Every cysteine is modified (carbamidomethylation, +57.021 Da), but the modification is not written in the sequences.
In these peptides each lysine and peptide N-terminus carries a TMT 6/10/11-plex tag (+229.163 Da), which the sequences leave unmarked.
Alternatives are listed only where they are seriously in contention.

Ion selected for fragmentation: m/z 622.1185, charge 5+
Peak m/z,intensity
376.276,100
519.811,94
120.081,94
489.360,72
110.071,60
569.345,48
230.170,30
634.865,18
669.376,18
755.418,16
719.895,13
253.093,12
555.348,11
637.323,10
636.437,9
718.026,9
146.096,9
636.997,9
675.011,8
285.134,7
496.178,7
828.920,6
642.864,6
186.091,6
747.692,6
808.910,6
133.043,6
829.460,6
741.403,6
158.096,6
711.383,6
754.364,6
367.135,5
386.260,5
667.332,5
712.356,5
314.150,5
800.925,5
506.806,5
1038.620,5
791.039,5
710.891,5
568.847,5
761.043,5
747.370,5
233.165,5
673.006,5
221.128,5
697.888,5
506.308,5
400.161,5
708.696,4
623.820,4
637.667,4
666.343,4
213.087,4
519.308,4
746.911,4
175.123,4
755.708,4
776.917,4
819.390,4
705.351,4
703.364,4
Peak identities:
376.276 → y1
519.811 → b7²⁺
120.081 → imm(F)
489.360 → y2
110.071 → imm(H)
569.345 → b8²⁺
230.170 → cleaved tag
634.865 → b9²⁺
747.692 → b17³⁺
133.043 → imm(C(cam))
800.925 → b12²⁺
1038.620 → b7
Match: LVRPEVDVMCTAFH(+15.99)D(-18.01)NEETFLK (very low); or LVRPEVDVM(+15.99)CTAFHDNEET(-18.01)FLK (very low); or LVRPEVDVM(+15.99)CTAFHDNEE(-18.01)TFLK (very low); or LVRPEVDVM(+15.99)CTAFHDNE(-18.01)ETFLK (very low)
The doubt is over which residue is modified.

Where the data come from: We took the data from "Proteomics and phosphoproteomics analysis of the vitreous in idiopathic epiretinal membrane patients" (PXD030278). Organism of origin: Homo sapiens. Sample details: material: vitreous humor. Protein cleavage by trypsin. Which instrument and fragmentation? Orbitrap Exploris 480 and HCD.